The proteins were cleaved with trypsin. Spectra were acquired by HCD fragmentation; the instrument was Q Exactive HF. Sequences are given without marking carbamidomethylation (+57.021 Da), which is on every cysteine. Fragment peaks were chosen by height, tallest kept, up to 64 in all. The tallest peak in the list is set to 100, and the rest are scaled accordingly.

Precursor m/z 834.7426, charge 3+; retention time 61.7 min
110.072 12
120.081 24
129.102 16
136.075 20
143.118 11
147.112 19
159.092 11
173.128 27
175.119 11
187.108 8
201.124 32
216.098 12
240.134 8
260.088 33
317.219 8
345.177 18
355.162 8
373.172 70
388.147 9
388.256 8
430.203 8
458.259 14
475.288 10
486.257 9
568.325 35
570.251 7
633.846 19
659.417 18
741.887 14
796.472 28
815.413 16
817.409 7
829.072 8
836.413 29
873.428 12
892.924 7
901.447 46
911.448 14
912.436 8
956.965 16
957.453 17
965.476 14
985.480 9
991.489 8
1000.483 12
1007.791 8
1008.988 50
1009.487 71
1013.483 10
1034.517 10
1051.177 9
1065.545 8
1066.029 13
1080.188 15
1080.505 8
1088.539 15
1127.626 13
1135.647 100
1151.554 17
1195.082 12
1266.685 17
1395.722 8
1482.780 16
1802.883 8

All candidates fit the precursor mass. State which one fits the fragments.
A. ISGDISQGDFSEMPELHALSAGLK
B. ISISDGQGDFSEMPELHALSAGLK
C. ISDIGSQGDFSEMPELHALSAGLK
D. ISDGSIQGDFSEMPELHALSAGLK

A; ISGDISQGDFSEMPELHALSAGLK. Match counts for b and y ions: 23 for A, 19 for B, 21 for C and 21 for D.

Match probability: 99%
Identified fragments: 1135.647 y(11); 1009.487 y(19)++ isotope; 373.172 b(4); 1008.988 y(19)++; 901.447 y(17)++; 568.325 y(11)++; 260.088 SGD internal; 201.124 b(2); 796.472 y(8); 173.128 a(2); 120.081 imm F; 147.112 y(1); 633.846 y(12)++; 659.417 y(7); 345.177 a(4); 1266.685 y(12); 1151.554 y(22)++; 129.102 y(1)-H2O; 956.965 y(18)-NH3++; 815.413 y(15)++; 1482.780 y(14); 965.476 y(18)++; 458.259 y(5)-NH3; 741.887 y(14)++; 110.072 imm H; 216.098 SQ internal; 1195.082 y(23)++; 1000.483 y(19)-NH3++; 475.288 y(5); 388.147 SQGD internal; 486.257 b(5); 1065.545 y(20)++; 240.134 b(3)-H2O; 1395.722 y(13); 355.162 b(4)-H2O; 317.219 y(3); 829.072 precursor-NH3+++; 388.256 y(4); 892.924 y(17)-NH3++